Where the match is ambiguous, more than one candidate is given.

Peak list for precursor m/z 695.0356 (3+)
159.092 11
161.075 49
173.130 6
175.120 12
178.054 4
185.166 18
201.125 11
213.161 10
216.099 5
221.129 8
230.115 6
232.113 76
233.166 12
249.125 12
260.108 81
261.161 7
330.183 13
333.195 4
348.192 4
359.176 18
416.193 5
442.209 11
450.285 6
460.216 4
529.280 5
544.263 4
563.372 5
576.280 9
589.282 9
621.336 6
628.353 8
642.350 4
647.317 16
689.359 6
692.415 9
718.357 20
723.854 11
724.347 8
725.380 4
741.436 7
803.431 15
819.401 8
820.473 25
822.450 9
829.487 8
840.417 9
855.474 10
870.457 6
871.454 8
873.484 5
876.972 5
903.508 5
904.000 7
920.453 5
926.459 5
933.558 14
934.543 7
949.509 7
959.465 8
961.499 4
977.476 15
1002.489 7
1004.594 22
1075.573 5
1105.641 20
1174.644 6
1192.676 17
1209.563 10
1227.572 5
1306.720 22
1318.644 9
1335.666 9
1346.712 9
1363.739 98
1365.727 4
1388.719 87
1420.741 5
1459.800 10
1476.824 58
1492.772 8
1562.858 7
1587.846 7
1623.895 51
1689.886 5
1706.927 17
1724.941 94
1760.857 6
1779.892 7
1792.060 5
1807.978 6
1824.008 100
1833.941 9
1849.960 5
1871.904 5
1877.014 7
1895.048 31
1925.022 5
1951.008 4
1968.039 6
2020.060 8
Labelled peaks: y1 +R = 175.120 | y3 +FK = 450.285 | y4 +L = 563.372 | y5 +E = 692.415 | y6 +Q = 820.473 | y7 +I = 933.558 | y8 +A = 1004.594 | y9 +T = 1105.641 | y10 +S = 1192.676 | y11 +N = 1306.720 | y12 +G = 1363.739 | y13 +I = 1476.824 | y14 +F = 1623.895 | y15 +T = 1724.941 | y16 +V = 1824.008 | y17 +A = 1895.048 | b2 +(cam)-MA = 260.108 | b3 +V = 359.176 | y12-NH3 = 1346.712 | y13-NH3 = 1459.800 | y15-H2O = 1706.927 | y16-H2O 2+ = 903.508 | y16-NH3 2+ = 904.000 | b4-H2O = 442.209 | b5-H2O = 589.282 | a1 = 161.075 | a2 = 232.113 | internal VT-CO = 173.130 | internal VT = 201.125 | internal TF-CO = 221.129 | internal FI-CO = 233.166 | internal TF = 249.125 | internal FI = 261.161 | internal VTF-H2O = 330.183 | internal VTF = 348.192
Peptide call: (cam)-MAVTFIGNSTAIQELFKR
P(correct): 75%
Next best: M(cam)AVTFIGNSTAIQELFKR (prob. 10%); another sequence or form (prob. 15%)
The site of the modification is ambiguous.

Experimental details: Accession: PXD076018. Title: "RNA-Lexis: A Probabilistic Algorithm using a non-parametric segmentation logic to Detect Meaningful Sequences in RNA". This one is from Homo sapiens. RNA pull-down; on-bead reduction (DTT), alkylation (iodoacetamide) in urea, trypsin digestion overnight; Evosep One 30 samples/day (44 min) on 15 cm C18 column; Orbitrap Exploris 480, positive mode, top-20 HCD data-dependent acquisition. Peptides were produced with trypsin as the protease. MS instrument: Orbitrap Exploris 480. Multiply charged fragments may be listed at their singly charged m/z, since the data were charge-deconvoluted.